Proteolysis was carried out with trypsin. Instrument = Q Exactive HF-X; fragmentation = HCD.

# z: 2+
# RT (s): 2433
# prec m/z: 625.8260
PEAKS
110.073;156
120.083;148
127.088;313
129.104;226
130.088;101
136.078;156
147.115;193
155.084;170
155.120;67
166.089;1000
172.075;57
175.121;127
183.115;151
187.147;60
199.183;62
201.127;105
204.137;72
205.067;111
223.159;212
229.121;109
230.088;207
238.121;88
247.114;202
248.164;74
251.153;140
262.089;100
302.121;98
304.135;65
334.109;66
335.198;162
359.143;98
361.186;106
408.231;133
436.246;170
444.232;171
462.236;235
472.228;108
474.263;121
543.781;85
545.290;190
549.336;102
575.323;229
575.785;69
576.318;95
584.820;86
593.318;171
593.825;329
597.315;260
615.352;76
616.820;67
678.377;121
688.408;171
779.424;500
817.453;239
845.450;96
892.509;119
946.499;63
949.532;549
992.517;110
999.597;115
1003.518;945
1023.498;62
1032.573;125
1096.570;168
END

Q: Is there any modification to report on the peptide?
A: Yes. Present: oxidation on M3.

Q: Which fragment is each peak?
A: 147.115 -> y1 | 248.164 -> y2 | 335.198 -> y3 | 436.246 -> y4 | 549.336 -> y5 | 678.377 -> y6 | 779.424 -> y7 | 892.509 -> y8 | 949.532 -> y9 | 1096.570 -> y10 | 597.315 -> y11(2+) | 155.084 -> b2 | 302.121 -> b3 | 359.143 -> b4 | 472.228 -> b5 | 129.104 -> y1-18 | 130.088 -> y1-17 | 1032.573 -> y10-64 | 238.121 -> b3-64 | 408.231 -> b5-64 | 127.088 -> a2 | 444.232 -> a5 | 593.825 -> parent-64(2+) | 616.820 -> parent-18(2+)

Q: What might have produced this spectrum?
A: GPM[Oxidation]GLTELTSTK (prob. 0.99)
Probable second peptide in the scan: VM[Oxidation]GEELLTGER, 2+, precursor 625.32. Ions: 175.121 -> y1 | 247.114 -> b2 | 304.135 -> b3 | 361.186 -> y3 | 462.236 -> y4 | 575.323 -> y5 | 688.408 -> y6 | 817.453 -> y7 | 946.499 -> y8 | 1003.518 -> y9